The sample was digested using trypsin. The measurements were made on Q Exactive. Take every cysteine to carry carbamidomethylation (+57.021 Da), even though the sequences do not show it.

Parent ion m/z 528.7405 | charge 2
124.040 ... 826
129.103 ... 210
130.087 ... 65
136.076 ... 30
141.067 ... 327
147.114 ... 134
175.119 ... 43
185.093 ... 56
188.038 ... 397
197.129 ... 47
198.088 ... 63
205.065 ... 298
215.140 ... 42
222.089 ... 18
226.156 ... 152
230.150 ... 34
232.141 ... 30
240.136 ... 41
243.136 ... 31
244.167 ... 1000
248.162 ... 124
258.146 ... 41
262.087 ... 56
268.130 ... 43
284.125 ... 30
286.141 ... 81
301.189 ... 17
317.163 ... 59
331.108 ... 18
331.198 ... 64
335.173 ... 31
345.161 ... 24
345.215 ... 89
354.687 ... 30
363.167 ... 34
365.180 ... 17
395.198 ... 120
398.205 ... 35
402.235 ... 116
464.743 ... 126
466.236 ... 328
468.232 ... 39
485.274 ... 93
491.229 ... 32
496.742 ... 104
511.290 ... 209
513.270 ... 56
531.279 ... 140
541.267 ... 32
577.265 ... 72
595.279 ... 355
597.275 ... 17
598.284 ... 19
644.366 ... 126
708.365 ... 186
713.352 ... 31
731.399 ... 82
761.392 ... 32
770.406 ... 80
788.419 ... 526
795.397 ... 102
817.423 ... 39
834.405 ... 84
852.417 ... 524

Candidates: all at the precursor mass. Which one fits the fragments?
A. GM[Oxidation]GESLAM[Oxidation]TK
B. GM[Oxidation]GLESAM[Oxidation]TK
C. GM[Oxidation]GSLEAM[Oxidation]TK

Pick C, GM[Oxidation]GSLEAM[Oxidation]TK. The number of matched b and y ions is 9 for A, 9 for B and 12 for C.

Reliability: secure, 99%
Peak annotations: y(1)-H2O at 129.103; y(1)-NH3 at 130.087; b(2)-CH4SO at 141.067; y(1) at 147.114; b(3)-CH4SO at 198.088; b(2) at 205.065; y(2)-H2O at 230.150; int. GSL-H2O at 240.136; y(2) at 248.162; int. GSL at 258.146; b(3) at 262.087; b(4)-H2O at 331.108; y(3)-CH4SO at 331.198; y(6)^2+ at 354.687; y(3) at 395.198; y(7)^2+ at 398.205; y(4)-CH4SO at 402.235; y(4) at 466.236; y(9)-H2O^2+ at 491.229; parent-CH4SO^2+ at 496.742; y(5)-CH4SO at 531.279; y(5)-H2O at 577.265; y(5) at 595.279; b(7)-CH4SO at 598.284; y(6)-CH4SO at 644.366; y(6) at 708.365; y(7)-CH4SO at 731.399; y(8)-CH4SO at 788.419; y(7) at 795.397; y(8)-H2O at 834.405; y(8) at 852.417